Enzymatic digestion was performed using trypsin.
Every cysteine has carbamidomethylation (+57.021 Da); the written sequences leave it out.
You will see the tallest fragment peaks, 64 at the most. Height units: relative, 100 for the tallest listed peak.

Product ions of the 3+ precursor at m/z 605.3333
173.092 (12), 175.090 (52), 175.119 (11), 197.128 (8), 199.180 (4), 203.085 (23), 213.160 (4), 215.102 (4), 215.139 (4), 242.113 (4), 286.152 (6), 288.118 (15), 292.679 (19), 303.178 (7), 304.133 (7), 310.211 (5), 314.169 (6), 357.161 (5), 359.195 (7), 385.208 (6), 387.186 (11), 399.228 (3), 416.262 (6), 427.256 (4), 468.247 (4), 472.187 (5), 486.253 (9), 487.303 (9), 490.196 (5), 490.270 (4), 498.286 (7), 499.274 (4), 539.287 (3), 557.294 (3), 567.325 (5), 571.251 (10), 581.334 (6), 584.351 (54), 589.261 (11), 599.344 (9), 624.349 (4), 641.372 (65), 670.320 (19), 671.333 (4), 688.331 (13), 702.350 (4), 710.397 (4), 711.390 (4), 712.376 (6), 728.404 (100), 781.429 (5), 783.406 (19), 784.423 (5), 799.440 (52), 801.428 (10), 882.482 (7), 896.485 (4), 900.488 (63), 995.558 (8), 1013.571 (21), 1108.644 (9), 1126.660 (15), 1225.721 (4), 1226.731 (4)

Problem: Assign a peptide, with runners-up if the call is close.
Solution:
  AMTADVVLLTASGPALQR - 99%

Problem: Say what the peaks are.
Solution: 175.119 is y1, 303.178 is y2, 416.262 is y3, 487.303 is y4, 584.351 is y5, 292.679 is y5++, 641.372 is y6, 728.404 is y7, 799.440 is y8, 900.488 is y9, 1013.571 is y10, 1126.660 is y11, 1225.721 is y12, 203.085 is b2, 304.133 is b3, 490.196 is b5, 589.261 is b6, 688.331 is b7, 286.152 is y2-NH3, 567.325 is y5-NH3, 624.349 is y6-NH3, 710.397 is y7-H2O, 781.429 is y8-H2O, 882.482 is y9-H2O, 995.558 is y10-H2O, 498.286 is y10-H2O++, 1108.644 is y11-H2O, 357.161 is b4-H2O, 472.187 is b5-H2O, 571.251 is b6-H2O, 670.320 is b7-H2O, 783.406 is b8-H2O, 896.485 is b9-H2O, 175.090 is a2, 173.092 is internal TA, 197.128 is internal LT-H2O, 213.160 is internal VL, 215.102 is internal DV, 215.139 is internal LT, 242.113 is internal SGP, 288.118 is internal TAD, 314.169 is internal DVV, 385.208 is internal ADVV, 387.186 is internal TADV, 427.256 is internal DVVL, 1226.731 is y12 isotope

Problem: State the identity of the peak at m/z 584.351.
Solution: m/z 584.351 is y5: the last 5 residues (PALQR), charge 1+.